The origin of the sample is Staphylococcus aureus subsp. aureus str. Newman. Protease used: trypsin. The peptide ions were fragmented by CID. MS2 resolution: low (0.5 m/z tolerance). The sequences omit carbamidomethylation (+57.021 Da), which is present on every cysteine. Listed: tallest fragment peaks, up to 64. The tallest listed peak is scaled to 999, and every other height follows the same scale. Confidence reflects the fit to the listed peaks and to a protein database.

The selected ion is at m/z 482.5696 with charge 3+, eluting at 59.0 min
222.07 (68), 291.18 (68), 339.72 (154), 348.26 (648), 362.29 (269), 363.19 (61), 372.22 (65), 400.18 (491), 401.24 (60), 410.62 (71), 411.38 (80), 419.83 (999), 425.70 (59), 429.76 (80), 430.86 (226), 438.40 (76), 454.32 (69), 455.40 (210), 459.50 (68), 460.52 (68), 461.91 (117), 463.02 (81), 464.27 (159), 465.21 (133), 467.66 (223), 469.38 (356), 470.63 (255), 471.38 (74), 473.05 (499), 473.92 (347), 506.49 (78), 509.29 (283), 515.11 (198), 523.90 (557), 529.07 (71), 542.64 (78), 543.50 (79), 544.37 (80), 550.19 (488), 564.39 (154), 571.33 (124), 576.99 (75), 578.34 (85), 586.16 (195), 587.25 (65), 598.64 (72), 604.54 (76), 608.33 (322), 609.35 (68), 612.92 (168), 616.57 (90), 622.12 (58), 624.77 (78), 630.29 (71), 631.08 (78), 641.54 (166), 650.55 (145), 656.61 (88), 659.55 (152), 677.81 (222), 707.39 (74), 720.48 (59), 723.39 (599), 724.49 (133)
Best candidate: RNEWHDVFGTGK
Conf.: confident
PTMs: none
Elemental formula: C64H92N20O19
Matched intensity: 40%
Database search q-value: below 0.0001
Organism: Staphylococcus aureus
Matched peaks:
  509.29 y5
  608.33 y6
  523.90 y9²⁺
  400.18 b3
  419.83 b6²⁺
  469.38 b7²⁺
  571.33 b9²⁺
  650.55 b11²⁺
  612.92 b10-H2O²⁺
  641.54 b11-H2O²⁺
  372.22 a3
  430.86 y8²⁺ or y11³⁺
  723.39 y7 or b5
  401.24 b3 13C
  609.35 y6 13C